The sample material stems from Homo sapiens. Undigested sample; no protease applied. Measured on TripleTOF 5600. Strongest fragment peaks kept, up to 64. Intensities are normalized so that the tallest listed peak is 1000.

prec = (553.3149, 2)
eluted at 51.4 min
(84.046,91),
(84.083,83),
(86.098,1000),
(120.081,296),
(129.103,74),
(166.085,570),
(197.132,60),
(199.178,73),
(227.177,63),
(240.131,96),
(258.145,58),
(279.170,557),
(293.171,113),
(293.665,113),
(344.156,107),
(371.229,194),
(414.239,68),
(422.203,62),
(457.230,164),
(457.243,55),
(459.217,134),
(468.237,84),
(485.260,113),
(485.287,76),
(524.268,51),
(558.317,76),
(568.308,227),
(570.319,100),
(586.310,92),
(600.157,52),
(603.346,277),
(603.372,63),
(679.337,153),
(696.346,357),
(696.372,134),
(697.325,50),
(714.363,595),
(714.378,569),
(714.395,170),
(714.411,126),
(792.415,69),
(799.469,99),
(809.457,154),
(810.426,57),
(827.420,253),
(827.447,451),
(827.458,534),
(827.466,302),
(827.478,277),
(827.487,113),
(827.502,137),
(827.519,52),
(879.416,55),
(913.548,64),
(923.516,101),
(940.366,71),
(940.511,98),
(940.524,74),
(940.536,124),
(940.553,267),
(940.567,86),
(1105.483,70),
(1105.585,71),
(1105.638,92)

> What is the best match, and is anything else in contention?
KEINTQILF (confidence 99%)

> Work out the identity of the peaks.
84.046,E-18 immonium
84.083,K-17 immonium
86.098,L/I immonium
120.081,F immonium
166.085,y1
199.178,int(IL-28)
227.177,int(IL)
240.131,b2-18
258.145,b2
279.170,y2
293.665,b5^2
344.156,int(NTQ)
371.229,b3
414.239,b7^2
457.243,int(INTQ)
468.237,b4-17
485.260,b4
558.317,a5
568.308,b5-18
586.310,b5
603.346,y5-18
696.372,b6-18
714.378,b6
799.469,a7
809.457,b7-18
810.426,b7-17
827.466,b7
923.516,b8-17
940.553,b8
1105.638,p

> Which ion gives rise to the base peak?
For m/z 86.098, the assignment is L/I immonium: the immonium ion of leucine or isoleucine.